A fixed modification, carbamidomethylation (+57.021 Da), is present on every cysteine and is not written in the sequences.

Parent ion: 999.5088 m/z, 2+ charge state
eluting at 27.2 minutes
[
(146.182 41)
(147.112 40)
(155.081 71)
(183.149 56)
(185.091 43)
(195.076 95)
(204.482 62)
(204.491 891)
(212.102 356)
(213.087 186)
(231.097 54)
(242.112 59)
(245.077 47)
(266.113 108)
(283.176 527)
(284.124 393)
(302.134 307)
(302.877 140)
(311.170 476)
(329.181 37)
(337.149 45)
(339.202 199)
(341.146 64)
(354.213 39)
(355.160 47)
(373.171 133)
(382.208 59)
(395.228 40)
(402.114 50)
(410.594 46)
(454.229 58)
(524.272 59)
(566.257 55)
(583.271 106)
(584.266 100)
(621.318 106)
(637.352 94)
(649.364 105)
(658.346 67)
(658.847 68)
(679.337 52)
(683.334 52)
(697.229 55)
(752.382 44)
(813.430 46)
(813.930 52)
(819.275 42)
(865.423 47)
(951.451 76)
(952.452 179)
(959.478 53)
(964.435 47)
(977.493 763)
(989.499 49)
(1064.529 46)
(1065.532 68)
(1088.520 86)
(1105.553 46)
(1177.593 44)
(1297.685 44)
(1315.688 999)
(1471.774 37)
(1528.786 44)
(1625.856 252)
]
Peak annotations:
- 147.112: y1 +K
- 395.228: y3 +FT
- 524.272: y4 +E
- 637.352: y5 +L
- 752.382: y6 +D
- 977.493: y8 +PQ
- 1105.553: y9 +Q
- 1315.688: y11 +PL
- 658.346: y11++
- 1471.774: y13 +GV
- 1528.786: y14 +G
- 1625.856: y15 +P
- 813.430: y15++
- 231.097: b2 +(ac)-TS
- 302.134: b3 +A
- 373.171: b4 +A
- 584.266: b7 +PGG
- 683.334: b8 +V
- 959.478: y8-H2O
- 1088.520: y9-NH3
- 1297.685: y11-H2O
- 213.087: b2-H2O
- 284.124: b3-H2O
- 355.160: b4-H2O
- 566.257: b7-H2O
- 155.081: int. PG
- 212.102: int. PGG
- 311.170: int. PGGV
- 339.202: int. PLQ
- 341.146: int. PQD
- 454.229: int. PQDL
- 583.271: int. PQDLE
- 679.337: int. PLQPQD
- 658.847: y11++ M+1
- 813.930: y15++ M+1
Proposed sequence: (ac)-TSAAPGGVPLQPQDLEFTK (fair, 75%)

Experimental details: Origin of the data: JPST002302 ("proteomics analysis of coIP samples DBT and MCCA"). Material from Mus musculus was analysed. Sample conditions: treatment: anti-MCCA antibody pull-down. Protease used: trypsin. Setup: Q Exactive, HCD.